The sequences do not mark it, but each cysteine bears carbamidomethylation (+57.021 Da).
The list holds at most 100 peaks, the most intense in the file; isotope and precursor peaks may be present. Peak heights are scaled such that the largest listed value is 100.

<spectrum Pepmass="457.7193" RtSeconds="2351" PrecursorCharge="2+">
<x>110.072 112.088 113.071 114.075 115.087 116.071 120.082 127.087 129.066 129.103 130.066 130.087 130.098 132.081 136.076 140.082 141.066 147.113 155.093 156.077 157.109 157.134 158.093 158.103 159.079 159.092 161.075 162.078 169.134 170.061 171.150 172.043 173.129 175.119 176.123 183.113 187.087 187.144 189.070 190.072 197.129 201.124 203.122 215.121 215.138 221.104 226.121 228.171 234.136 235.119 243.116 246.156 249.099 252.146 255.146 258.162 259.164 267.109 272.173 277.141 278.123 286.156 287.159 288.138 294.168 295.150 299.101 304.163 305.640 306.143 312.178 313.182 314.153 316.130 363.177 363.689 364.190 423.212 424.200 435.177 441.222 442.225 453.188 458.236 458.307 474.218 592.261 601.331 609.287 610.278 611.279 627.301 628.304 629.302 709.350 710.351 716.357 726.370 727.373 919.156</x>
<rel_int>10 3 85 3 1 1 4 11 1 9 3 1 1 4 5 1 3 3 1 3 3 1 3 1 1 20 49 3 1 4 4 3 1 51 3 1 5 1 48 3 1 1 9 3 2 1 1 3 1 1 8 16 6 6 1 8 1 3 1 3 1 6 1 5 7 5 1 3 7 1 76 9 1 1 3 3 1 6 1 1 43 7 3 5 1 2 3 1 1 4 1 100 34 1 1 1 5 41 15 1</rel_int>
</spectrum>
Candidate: GMVWEHR
Estimated probability: 98%
Molecular formula: C40H59N13O10S; Error: +1.3 ppm; Backbone bonds with an ion: 5 of 6; From protein: Complement factor B (CFB, P00751); Location: 479-485; Protein's organism: Homo sapiens; Order taken from the database: G1-M2
Ions assigned: 175.119 y1, 312.178 y2, 441.222 y3, 627.301 y4, 314.153 y4^2+, 726.370 y5, 363.689 y5^2+, 189.070 b2, 288.138 b3, 474.218 b4, 157.109 y1-18, 158.093 y1-17, 294.168 y2-18, 295.150 y2-17, 423.212 y3-18, 424.200 y3-17, 609.287 y4-18, 610.278 y4-17, 305.640 y4-17^2+, 709.350 y5-17, 161.075 a2, 249.099 int EH-18, 258.162 int VW-28, 267.109 int EH, 286.156 int VW, 316.130 int WE, 435.177 int WEH-18, 453.188 int WEH, 110.072 imm. H, 112.088 imm. R-17, 159.092 imm. W, 162.078 a2 isotope, 176.123 y1 isotope, 190.072 b2 isotope, 259.164 int VW-28 isotope, 287.159 int VW isotope, 306.143 y4-17^2+ isotope, 313.182 y2 isotope, 364.190 y5^2+ isotope, 442.225 y3 isotope, 611.279 y4-17 isotope, 628.304 y4 isotope, 629.302 y4 2nd isotope, 710.351 y5-17 isotope, 727.373 y5 isotope

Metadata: The specimen is from Homo sapiens. The spectra were recorded with HCD fragmentation.